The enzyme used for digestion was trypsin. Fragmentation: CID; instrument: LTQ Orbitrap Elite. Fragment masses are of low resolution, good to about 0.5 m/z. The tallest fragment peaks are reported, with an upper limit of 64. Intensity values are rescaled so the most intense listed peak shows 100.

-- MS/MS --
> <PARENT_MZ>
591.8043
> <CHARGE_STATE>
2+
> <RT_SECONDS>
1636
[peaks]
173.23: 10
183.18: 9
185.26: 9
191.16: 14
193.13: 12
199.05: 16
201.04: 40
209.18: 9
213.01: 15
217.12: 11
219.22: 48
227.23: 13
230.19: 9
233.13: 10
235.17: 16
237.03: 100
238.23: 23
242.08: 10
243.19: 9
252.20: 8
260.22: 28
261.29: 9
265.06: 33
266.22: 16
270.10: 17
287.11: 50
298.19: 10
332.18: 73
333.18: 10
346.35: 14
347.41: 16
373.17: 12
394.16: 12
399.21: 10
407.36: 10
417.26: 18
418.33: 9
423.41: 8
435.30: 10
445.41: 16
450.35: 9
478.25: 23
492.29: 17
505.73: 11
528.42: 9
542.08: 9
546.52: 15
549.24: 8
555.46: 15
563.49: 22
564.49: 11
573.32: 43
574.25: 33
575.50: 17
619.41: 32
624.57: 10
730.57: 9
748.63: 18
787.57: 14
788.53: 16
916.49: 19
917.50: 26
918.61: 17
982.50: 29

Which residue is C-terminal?
The residue is lysine (K).

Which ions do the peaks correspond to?
a2 (173.23) | b2-H2O (183.18) | b2 (201.04) | y2 or a3 (260.22) | b3-H2O (270.10) | y3 (347.41) | a4 (407.36) | b4-H2O (417.26) | b4 (435.30) | y6 (619.41) | y9 (982.50)

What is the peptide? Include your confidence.
LSSFENGTSLK
Confidence: 99%

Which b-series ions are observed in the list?
b2 and b4.